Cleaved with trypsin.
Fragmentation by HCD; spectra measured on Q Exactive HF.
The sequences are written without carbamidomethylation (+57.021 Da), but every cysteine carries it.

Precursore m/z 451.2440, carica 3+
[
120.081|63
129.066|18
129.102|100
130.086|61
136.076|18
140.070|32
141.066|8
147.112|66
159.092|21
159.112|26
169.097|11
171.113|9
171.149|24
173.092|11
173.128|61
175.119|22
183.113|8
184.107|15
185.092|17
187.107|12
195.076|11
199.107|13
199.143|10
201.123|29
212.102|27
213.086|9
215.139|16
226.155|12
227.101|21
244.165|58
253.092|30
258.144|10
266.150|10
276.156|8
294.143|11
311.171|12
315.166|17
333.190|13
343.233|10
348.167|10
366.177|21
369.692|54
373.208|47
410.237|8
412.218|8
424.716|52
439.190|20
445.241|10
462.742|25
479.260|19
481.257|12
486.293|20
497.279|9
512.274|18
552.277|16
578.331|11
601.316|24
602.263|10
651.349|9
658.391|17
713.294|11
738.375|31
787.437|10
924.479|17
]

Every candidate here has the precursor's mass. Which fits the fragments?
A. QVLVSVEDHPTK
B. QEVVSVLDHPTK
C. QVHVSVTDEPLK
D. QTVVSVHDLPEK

Answer D: QTVVSVHDLPEK.

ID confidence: almost certain
Fragment matches: 129.102 y1-H2O, 147.112 y1, 130.086 y1-NH3, 369.692 y6++, 424.716 b8-H2O++, 373.208 y3, 738.375 y6, 212.102 b2-H2O, 462.742 y8++, 601.316 y5, 366.177 internal-HDL, 486.293 y4, 439.190 internal-SVHD, 512.274 y9++, 924.479 y8, 481.257 b9-H2O++, 187.107 y3++, 311.171 b3-H2O, 445.241 parent-H2O+++, 258.144 y2-H2O, 497.279 b5-H2O, 213.086 b2-NH3, 276.156 y2, 410.237 b4-H2O